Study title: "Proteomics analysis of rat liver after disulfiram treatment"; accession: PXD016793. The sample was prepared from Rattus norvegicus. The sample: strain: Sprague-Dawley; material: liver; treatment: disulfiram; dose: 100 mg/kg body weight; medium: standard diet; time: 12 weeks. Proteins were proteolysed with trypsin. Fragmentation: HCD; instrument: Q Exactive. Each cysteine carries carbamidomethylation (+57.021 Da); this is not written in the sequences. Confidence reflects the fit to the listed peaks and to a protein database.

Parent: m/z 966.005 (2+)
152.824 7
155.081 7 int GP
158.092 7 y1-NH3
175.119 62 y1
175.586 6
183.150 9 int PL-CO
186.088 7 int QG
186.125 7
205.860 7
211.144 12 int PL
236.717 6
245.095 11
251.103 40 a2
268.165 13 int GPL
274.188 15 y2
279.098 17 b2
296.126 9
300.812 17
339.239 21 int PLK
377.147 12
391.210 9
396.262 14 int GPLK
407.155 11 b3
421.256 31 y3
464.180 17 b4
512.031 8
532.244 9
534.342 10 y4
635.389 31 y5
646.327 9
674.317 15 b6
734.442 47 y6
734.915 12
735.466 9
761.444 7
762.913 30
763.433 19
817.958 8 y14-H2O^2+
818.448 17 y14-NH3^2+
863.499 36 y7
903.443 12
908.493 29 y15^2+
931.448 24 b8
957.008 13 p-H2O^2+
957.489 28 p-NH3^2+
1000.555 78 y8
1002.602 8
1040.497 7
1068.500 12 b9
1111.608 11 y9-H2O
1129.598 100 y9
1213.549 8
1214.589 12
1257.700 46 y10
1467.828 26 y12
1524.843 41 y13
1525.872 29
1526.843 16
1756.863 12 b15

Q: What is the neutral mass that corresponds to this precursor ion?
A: Neutral mass: 1929.995 Da; formula: (m/z − 1.00728) × 2.

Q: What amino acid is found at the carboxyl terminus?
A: R (arginine).

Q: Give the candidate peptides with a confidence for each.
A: DYQGPLKEHEVTIFVR
Confidence: 0.99
Alternative assignments: none